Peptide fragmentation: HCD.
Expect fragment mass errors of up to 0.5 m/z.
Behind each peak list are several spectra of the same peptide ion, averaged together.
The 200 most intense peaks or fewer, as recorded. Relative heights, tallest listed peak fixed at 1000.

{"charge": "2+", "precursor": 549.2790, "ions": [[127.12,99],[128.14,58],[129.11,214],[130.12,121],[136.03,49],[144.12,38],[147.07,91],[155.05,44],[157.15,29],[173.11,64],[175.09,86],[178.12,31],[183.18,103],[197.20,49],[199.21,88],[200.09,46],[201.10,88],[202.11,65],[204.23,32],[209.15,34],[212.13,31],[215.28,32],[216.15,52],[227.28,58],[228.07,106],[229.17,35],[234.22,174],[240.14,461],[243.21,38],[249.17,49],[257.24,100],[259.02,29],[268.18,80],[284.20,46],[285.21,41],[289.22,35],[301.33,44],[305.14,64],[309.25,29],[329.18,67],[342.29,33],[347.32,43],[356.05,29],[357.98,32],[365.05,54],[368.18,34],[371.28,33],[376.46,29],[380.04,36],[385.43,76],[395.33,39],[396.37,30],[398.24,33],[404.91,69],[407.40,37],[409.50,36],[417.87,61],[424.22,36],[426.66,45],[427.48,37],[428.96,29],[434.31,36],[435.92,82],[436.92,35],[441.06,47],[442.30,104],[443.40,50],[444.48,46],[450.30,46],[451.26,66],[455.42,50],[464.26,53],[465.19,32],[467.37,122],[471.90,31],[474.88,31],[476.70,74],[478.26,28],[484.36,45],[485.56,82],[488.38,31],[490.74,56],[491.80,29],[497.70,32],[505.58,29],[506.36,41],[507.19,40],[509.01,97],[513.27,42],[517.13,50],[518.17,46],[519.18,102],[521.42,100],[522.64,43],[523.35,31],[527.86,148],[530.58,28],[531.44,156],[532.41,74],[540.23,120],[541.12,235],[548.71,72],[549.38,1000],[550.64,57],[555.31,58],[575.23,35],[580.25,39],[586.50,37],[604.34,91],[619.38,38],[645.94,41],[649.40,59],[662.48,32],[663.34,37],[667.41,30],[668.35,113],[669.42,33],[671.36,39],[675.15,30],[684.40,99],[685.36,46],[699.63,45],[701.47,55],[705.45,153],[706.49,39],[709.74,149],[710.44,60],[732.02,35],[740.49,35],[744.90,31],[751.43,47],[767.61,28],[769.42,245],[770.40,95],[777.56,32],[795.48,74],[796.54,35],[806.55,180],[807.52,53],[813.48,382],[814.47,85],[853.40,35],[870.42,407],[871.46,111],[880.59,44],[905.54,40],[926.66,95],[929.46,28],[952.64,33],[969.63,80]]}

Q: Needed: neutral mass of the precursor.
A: 1096.543 Da, where the mass equals 2 times (m/z − 1.00728).

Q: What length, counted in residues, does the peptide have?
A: 11 residues.

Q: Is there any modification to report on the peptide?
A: Yes. Present: oxidation on M6.

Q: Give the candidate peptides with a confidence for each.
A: {"GAVTTM[+15.9949]SSISK": "confident"}

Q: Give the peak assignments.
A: 147.07 is y1, 234.22 is y2, 347.32 is y3, 434.31 is y4, 521.42 is y5, 668.35 is y6, 769.42 is y7, 870.42 is y8, 435.92 is y8 2+, 969.63 is y9, 129.11 is b2, 329.18 is b4, 216.15 is y2-H2O, 853.40 is y8-NH3, 540.23 is precursor-H2O 2+, 541.12 is precursor-NH3 2+, 669.42 is y6 isotope, 770.40 is y7 isotope, 871.46 is y8 isotope